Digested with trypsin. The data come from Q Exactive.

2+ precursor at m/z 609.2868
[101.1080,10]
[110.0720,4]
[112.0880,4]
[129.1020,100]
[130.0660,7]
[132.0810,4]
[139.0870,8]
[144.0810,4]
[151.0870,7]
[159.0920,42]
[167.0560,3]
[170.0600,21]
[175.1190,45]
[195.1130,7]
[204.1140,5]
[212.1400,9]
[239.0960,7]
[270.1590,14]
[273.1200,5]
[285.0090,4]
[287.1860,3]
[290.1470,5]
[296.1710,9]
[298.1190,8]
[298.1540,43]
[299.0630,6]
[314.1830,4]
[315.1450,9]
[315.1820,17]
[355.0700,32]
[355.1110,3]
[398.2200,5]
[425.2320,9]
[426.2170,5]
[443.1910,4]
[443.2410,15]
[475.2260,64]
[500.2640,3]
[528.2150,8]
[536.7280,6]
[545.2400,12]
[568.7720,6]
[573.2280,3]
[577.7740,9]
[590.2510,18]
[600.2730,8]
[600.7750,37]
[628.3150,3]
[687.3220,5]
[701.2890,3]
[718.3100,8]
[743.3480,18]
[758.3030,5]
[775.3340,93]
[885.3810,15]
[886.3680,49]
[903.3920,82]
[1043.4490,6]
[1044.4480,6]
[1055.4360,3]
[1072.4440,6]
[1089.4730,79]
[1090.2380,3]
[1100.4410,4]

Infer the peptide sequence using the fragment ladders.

The precursor, m/z 609.2868 with charge state 2+, has neutral mass 1216.559 Da.

In the y series, reading runs from the C-terminus and begins at water plus a proton (19.018):
y1 175.1190: +156.1012 = R
y2 290.1470: +115.0280 = D
y4 475.2260: +185.0790 = a gap that fits A + N, or G + Q (order open)
y5 590.2510: +115.0250 = D
y6 718.3100: +128.0590 = Q
y7 775.3340: +57.0240 = G
y8 903.3920: +128.0580 = Q
y9 1089.4730: +186.0810 = W
Delta (MH+ - last y): 128.09 = K

In the b series, reading runs from the N-terminus and begins at a proton (1.007):
b2 315.1820: +314.1747 = a gap that fits K + W (order open)
b3 443.2410: +128.0590 = Q
b4 500.2640: +57.0230 = G
b5 628.3150: +128.0510 = Q
b6 743.3480: +115.0330 = D
b? 1043.4490: +300.1010 = an open gap
Between the last b ion and the whole peptide (MH+ - H2O): 156.11 = R

The steps fix KWQGQD(185.0790 Da)DR, where a mass stands for residues that they leave open.

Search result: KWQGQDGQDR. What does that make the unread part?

185.0790: GQ, 185.080 by calculation
The whole peptide comes to 1216.558 Da, against 1216.559 measured.

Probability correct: 0.99
Peaks accounted for: y1 at 175.1190; y2 at 290.1470; y4 at 475.2260; y5 at 590.2510; y6 at 718.3100; y7 at 775.3340; y8 at 903.3920; y9 at 1089.4730; y9++ at 545.2400; b2 at 315.1820; b3 at 443.2410; b4 at 500.2640; b5 at 628.3150; b6 at 743.3480; b9 at 1043.4490; y2-NH3 at 273.1200; y5-NH3 at 573.2280; y6-NH3 at 701.2890; y7-NH3 at 758.3030; y8-H2O at 885.3810; y8-NH3 at 886.3680; y8-H2O++ at 443.1910; y9-NH3 at 1072.4440; y9-NH3++ at 536.7280; b2-NH3 at 298.1540; b3-H2O at 425.2320; b3-NH3 at 426.2170; a1 at 101.1080; a2 at 287.1860; prec-NH3++ at 600.7750; int WQ at 315.1450; immonium R-NH3 at 112.0880; immonium W at 159.0920; b9 isotope at 1044.4480